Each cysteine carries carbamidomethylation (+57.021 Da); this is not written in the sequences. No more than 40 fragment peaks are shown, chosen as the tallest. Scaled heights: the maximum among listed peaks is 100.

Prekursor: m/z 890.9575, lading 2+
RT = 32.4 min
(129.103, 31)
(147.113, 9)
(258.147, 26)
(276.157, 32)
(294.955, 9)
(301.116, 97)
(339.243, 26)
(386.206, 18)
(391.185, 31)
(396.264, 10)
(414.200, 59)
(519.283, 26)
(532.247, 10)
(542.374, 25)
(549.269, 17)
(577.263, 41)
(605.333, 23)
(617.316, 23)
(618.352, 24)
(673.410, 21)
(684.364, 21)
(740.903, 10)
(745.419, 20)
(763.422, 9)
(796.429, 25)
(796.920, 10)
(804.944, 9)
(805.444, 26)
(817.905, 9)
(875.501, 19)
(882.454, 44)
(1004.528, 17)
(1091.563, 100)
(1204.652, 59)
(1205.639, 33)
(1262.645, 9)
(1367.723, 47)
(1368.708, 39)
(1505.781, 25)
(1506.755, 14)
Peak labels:
- y1, 147.113
- y2, 276.157
- y3, 391.185
- y4, 519.283
- y5, 618.352
- y7, 875.501
- y8, 1004.528
- y9, 1091.563
- y10, 1204.652
- y11, 1367.723
- y11++, 684.364
- y12++, 740.903
- y13++, 804.944
- b3, 301.116
- b4, 414.200
- b5, 577.263
- b11, 1262.645
- b13, 1505.781
- b14++, 817.905
- y1-H2O, 129.103
- y2-H2O, 258.147
- y13-NH3++, 796.429
- a4, 386.206
- a5, 549.269
- parent-NH3++, 882.454
Putative peptide: GDQLYISEKEVKDEK, probability 0.99
Modifications: none
Monoisotopic mass: 1779.8891 Da
Precursor error: +6.4 ppm
Protein match: Pleckstrin homology domain-containing family O member 1 (PLEKHO1, Q53GL0)
Measured neutral mass: 1779.900 Da
Order not shown by the fragments: G1-D2, K9-E10

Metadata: Taxon: Homo sapiens. Peptides were generated by digestion with trypsin. Precursors were fragmented using HCD.